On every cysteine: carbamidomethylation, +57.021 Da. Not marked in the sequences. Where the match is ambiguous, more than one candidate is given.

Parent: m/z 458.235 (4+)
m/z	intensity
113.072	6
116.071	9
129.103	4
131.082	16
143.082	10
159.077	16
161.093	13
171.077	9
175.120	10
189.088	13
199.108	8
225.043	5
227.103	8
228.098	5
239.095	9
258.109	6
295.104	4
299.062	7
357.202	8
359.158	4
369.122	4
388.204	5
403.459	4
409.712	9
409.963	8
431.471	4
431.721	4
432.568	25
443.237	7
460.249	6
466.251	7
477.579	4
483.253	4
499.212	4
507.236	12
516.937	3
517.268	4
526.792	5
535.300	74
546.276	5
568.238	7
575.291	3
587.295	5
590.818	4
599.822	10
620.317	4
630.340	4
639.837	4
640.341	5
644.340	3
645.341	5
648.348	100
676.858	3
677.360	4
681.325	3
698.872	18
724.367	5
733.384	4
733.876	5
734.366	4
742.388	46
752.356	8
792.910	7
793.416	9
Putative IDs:
1. ASSTSTPEPTRKPWER - 99%
Modified residues: none | Molecular formula: C78H124N24O27 | Theoretical neutral mass: 1828.9068 Da | Protein: Protein enabled homolog (ENAH, Q8N8S7) | Species: Homo sapiens | Order not fixed by the main ion series: A1-S2, P9-K12, P13-E15
Labelled peaks: a2 at 131.082 | b2 at 159.077 | int ST-28 at 161.093 | int ST-18 at 171.077 | y1 at 175.120 | int ST at 189.088 | int TP at 199.108 | int PE at 227.103 | b3-18 at 228.098 | y8^3 at 357.202 | y10^3 at 432.568 | y11^3 at 466.251 | y8-17^2 at 526.792 | y8^2 at 535.300 | y4 at 587.295 | y9-18^2 at 590.818 | y9^2 at 599.822 | y10-17^2 at 639.837 | y10-17^2 M+1 at 640.341 | y10^2 at 648.348 | y11^2 at 698.872 | y12-18^2 at 733.384 | y12-17^2 at 733.876 | y12^2 at 742.388 | y13^2 at 792.910 | y13^2 M+1 at 793.416

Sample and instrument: Sample: Homo sapiens. The proteins had been digested by trypsin. Note that fragmentation was by HCD.